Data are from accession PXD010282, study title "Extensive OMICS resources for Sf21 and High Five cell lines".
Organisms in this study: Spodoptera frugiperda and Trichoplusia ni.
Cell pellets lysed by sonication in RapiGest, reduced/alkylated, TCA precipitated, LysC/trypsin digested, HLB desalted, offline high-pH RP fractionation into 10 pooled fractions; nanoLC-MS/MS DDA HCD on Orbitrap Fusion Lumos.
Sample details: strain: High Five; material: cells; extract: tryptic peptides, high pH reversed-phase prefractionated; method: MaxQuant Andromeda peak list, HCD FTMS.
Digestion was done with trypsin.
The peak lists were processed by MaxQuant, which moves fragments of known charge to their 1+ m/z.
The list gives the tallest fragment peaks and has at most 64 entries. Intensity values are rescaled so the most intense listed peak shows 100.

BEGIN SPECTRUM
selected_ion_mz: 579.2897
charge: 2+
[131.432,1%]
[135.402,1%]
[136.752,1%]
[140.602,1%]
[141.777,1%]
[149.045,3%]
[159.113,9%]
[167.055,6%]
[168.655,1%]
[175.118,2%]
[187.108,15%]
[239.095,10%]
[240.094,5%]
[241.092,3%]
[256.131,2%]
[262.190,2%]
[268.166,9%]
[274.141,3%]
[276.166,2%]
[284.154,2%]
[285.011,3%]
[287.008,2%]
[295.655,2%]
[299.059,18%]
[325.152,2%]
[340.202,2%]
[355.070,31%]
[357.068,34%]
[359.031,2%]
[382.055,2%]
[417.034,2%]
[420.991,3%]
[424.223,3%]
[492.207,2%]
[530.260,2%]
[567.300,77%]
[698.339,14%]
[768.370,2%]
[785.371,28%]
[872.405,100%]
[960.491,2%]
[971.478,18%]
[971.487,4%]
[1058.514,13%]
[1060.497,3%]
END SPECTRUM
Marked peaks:
- y1 +R, 175.118
- y2 +T, 276.166
- y5 +PGH, 567.300
- y5++, 284.154
- y6 +M, 698.339
- y7 +S, 785.371
- y8 +S, 872.405
- y9 +V, 971.478
- y10 +S, 1058.514
- b2 +VS, 187.108
- b3-H2O, 268.166
- a2, 159.113
- int(SVS-H2O), 256.131
- int(SVS), 274.141
Interpretation: VSVSSMPGHTR (0.99)
PTMs: none; Monoisotopic mass: 1156.5659 Da; Error: -0.9 ppm; Explained intensity: 65%; Bond coverage: 8 of 10; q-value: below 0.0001